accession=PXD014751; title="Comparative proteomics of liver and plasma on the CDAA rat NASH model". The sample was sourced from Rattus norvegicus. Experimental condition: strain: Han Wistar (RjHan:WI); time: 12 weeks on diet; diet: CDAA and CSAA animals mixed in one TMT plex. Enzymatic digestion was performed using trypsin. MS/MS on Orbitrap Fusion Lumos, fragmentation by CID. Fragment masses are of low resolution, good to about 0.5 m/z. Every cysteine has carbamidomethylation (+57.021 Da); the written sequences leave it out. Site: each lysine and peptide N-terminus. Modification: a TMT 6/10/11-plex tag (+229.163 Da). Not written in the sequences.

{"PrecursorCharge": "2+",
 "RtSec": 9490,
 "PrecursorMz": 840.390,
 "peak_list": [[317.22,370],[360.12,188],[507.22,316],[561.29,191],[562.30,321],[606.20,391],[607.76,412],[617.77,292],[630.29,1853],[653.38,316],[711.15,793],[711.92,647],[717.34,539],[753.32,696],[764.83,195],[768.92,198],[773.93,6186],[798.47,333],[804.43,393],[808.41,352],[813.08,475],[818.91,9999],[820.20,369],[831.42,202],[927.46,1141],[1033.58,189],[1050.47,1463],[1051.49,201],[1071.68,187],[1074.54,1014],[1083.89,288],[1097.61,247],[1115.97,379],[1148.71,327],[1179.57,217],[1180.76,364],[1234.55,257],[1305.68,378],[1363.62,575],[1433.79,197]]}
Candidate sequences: {"SPSEPAEFCAQLD": "near certain"}
PTMs: only the fixed ones
Formula: C69[13C]4H111N16[15N]O26S
Matched intensity: 28%
Bond coverage: 9 of 12
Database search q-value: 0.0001
Protein: 3-mercaptopyruvate sulfurtransferase (Mpst, P97532)
Residues: 147-159
Species: Rattus norvegicus
Precursor neutral mass: 1678.765 Da
Residues the ladder does not order: P2-S3, P5-A6, L12-D13
Annotated peaks: b1+ at 317.22 | y5+ at 606.20 | b4+ at 630.29 | y6+ at 753.32 | b6+ at 798.47 | parent-H2O++ at 831.42 | b7+ at 927.46 | y9+ at 1050.47 | y9+ isotope at 1051.49 | b8+ at 1074.54 | y10+ at 1179.57 | b9+ at 1234.55 | b10+ at 1305.68 | y12+ at 1363.62 | b11+ at 1433.79